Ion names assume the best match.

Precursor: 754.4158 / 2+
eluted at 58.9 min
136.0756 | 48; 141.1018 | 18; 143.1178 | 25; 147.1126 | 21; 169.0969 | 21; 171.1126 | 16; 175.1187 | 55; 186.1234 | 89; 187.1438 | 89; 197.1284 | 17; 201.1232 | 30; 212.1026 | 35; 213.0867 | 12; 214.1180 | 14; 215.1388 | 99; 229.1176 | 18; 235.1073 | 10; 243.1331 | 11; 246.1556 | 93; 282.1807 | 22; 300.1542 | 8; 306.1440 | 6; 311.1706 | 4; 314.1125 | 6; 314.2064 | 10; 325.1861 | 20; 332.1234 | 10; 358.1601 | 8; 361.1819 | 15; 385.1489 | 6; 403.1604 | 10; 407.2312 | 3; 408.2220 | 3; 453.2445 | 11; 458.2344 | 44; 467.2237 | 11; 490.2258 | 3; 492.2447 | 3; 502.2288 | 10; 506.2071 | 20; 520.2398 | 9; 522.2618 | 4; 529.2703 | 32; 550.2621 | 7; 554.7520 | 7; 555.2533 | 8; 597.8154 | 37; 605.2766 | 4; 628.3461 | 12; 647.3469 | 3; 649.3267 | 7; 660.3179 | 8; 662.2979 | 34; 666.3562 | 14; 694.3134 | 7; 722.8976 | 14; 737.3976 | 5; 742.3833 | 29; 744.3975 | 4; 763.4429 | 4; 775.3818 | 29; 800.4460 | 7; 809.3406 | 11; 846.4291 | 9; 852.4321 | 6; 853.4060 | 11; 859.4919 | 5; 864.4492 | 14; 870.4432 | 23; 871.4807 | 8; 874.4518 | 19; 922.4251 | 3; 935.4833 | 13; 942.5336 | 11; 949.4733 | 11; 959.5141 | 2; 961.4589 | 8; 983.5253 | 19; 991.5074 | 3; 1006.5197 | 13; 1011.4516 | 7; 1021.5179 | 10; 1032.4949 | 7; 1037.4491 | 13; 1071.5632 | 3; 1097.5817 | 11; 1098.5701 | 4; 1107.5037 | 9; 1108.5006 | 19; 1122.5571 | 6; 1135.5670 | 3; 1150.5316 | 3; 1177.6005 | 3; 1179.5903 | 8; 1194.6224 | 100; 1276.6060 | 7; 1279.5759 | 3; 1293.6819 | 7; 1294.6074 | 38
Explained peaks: 141.1018 is int. AP-CO, 143.1178 is int. VA-CO, 169.0969 is int. AP, 171.1126 is int. VA, 175.1187 is y1, 186.1234 is int. NV-CO, 187.1438 is a2, 197.1284 is b2-H2O, 212.1026 is int. PN, 213.0867 is int. PD, 214.1180 is int. NV, 215.1388 is b2, 246.1556 is y2, 311.1706 is int. VPN, 314.2064 is b3, 325.1861 is int. PNL, 361.1819 is y3, 453.2445 is int. PNLQ, 458.2344 is y4, 529.2703 is y5, 597.8154 is y11++, 628.3461 is y6, 647.3469 is y12++, 666.3562 is int. PNLQNV, 742.3833 is y7, 852.4321 is y8-H2O, 853.4060 is y8-NH3, 870.4432 is y8, 983.5253 is y9, 1177.6005 is y11-NH3, 1194.6224 is y11, 1293.6819 is y12
Candidate peptides: {"TIVPNLQNVAPDAR": "near certain"}
PTMs: none; Matched intensity: 58%; Bonds covered: 11 of 13; Neutral mass: 1506.817 Da; Stretches of unproven order: T1-I2, P4-N5

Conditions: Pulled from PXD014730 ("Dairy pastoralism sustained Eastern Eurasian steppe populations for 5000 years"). Recorded for this sample: organism: Homo sapiens (ancient); material: dental calculus; extract: demineralized, SP3 protein extraction. Proteolytic enzyme: trypsin. These spectra were measured on Q Exactive.